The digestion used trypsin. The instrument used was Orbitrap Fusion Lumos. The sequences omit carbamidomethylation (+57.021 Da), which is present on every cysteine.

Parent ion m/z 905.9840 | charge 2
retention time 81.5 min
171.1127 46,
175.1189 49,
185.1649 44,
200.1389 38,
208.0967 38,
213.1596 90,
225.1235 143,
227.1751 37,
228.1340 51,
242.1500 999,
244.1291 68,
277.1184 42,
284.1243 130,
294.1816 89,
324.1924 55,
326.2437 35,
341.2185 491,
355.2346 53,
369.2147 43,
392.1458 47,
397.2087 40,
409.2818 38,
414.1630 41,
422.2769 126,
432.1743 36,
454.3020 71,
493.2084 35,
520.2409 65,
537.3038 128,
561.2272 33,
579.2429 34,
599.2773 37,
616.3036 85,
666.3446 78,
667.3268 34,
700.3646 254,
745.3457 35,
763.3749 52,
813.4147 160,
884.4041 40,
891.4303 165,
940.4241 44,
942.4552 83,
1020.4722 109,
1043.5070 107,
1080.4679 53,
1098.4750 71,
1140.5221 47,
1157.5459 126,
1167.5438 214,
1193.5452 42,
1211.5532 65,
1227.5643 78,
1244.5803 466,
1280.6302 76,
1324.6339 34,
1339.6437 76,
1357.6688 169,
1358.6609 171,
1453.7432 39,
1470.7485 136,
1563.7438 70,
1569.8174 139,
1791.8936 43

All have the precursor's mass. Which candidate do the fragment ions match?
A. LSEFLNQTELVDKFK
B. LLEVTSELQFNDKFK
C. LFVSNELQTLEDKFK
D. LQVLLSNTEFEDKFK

Chosen: D (LQVLLSNTEFEDKFK). Matched b and y ions per candidate: 3 for A, 4 for B, 4 for C and 15 for D.

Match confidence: high
Fragment annotation:
294.18 → y2
422.28 → y3
537.30 → y4
666.34 → y5
813.41 → y6
942.46 → y7
1043.51 → y8
1157.55 → y9
1244.58 → y10
1357.67 → y11
1470.75 → y12
1569.82 → y13
242.15 → b2
341.22 → b3
454.30 → b4
1140.52 → y9-NH3
1227.56 → y10-NH3
1339.64 → y11-H2O
225.12 → b2-NH3
324.19 → b3-NH3
185.16 → internal VL-CO
200.14 → internal QV-CO
213.16 → internal VL
227.18 → internal LL
228.13 → internal QV
244.13 → internal DK
277.12 → internal EF
326.24 → internal VLL
392.15 → internal FED
432.17 → internal SNTE
520.24 → internal FEDK
1358.66 → y11+i